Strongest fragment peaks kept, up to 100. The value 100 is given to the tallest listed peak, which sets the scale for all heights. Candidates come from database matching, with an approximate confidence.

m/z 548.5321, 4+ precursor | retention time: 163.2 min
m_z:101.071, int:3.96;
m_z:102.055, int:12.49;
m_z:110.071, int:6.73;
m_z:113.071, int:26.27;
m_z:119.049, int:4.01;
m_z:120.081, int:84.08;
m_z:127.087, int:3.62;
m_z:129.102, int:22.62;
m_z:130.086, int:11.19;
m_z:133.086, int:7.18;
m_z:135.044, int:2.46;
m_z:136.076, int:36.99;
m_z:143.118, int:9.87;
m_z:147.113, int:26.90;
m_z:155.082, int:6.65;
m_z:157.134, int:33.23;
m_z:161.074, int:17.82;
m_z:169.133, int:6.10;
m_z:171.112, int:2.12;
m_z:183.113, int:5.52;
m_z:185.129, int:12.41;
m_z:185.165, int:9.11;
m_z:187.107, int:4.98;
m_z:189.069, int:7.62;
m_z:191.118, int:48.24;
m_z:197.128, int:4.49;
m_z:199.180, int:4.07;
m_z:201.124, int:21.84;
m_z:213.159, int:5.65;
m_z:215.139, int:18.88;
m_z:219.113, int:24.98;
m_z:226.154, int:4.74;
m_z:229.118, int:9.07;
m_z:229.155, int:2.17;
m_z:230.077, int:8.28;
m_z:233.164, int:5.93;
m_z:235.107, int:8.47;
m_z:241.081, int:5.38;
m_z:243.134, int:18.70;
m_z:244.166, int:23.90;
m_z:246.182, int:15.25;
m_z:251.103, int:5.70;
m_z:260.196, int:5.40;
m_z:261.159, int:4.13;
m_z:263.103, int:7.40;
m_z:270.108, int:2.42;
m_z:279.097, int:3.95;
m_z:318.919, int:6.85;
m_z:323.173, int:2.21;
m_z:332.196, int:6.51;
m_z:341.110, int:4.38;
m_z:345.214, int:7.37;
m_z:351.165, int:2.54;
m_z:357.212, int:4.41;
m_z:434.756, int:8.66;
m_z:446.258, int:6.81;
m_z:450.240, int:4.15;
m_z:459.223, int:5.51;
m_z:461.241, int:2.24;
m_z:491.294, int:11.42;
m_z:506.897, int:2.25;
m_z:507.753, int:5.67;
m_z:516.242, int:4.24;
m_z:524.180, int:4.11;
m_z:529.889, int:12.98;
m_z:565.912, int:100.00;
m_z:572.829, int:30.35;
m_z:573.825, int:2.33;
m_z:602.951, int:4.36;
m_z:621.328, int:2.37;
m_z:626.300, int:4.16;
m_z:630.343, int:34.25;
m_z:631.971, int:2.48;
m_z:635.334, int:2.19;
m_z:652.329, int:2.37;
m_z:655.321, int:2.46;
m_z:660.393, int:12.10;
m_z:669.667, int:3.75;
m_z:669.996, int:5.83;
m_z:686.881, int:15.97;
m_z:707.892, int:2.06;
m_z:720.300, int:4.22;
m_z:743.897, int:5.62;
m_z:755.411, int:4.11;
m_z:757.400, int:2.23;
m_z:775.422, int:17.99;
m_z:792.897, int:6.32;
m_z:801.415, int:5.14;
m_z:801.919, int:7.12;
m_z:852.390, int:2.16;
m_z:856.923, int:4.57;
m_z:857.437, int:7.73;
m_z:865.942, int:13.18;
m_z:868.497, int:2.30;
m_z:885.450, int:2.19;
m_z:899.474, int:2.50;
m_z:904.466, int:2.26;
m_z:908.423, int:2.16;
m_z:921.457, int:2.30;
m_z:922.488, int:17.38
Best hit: AFLEEN[Deamidated]NLDYIIRSHEVK
Assignment confidence: moderate, 80%
Lower-ranked matches: AFLEENN[Deamidated]LDYIIRSHEVK [very low, 20%]
The fragments leave the site open.
Species: Homo sapiens
Peaks accounted for for the leading candidate:
120.081 → immonium F
191.118 → a2
136.076 → immonium Y
630.343 → y10++
572.829 → y9++
147.113 → y1
219.113 → b2
129.102 → y1-H2O
686.881 → y11++
246.182 → y2
865.942 → y14++
102.055 → immonium E
491.294 → y8++
130.086 → y1-NH3
434.756 → y7++
857.437 → y14-NH3++
801.919 → y13++ isotope
110.071 → immonium H
332.196 → b3
792.897 → y13-NH3++
743.897 → y12++
801.415 → y13++
856.923 → y14-H2O++
357.212 → y3-H2O
755.411 → y6
621.328 → y10-H2O++
921.457 → y15-H2O++
868.497 → y7
461.241 → b4
229.155 → y2-NH3

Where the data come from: The biological material was derived from Homo sapiens. Conditions of this sample: material: colorectal tissue, microdissected cells (FFPE); clinical group: cancer. Enzyme used for proteolysis: trypsin. The method of fragmentation was HCD.